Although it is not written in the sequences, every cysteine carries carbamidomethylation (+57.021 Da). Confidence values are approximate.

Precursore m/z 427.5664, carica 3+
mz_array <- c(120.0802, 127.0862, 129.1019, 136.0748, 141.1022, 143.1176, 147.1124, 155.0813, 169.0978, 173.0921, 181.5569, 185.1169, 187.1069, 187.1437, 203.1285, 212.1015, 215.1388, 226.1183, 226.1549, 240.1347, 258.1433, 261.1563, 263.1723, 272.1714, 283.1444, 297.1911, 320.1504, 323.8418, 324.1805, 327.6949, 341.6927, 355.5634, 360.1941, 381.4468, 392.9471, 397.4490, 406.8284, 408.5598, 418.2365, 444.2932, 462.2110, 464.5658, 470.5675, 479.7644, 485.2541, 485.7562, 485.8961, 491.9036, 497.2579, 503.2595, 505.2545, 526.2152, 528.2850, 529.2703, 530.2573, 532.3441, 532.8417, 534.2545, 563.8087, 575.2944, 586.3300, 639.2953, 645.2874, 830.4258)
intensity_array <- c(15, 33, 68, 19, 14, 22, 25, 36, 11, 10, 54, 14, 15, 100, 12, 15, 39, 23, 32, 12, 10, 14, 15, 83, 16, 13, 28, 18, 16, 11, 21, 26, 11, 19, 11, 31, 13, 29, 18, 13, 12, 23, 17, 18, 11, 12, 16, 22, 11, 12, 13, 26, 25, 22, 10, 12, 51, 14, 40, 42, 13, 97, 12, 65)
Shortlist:
1) GPAPKPDLSAAEK: secure, 99%
PTMs: none; Elemental formula: C56H93N15O19; Matched intensity: 24%; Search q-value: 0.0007; Observed mass: 1279.677 Da
Matched peaks: 127.09 (a2); 129.10 (y1-H2O); 147.11 (y1); 155.08 (b2); 226.12 (b3); 258.14 (y2-H2O); 408.56 (y12^3+); 479.76 (y9^2+); 505.25 (y5); 528.29 (y10^2+); 563.81 (y11^2+); 830.43 (y8)

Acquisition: Organism of origin: Mus musculus. Conditions of this sample: strain: immortalized bone-marrow-derived macrophages (iBMDM); material: cells; genotype: wild type; treatment: Pam3CSK4 priming then transfected Kdo2-lipid A (double stimulation); time: 6 h priming then 24 h transfection. The protein sample was treated with trypsin for digestion. Note that the data were acquired on LTQ Orbitrap Elite with HCD fragmentation.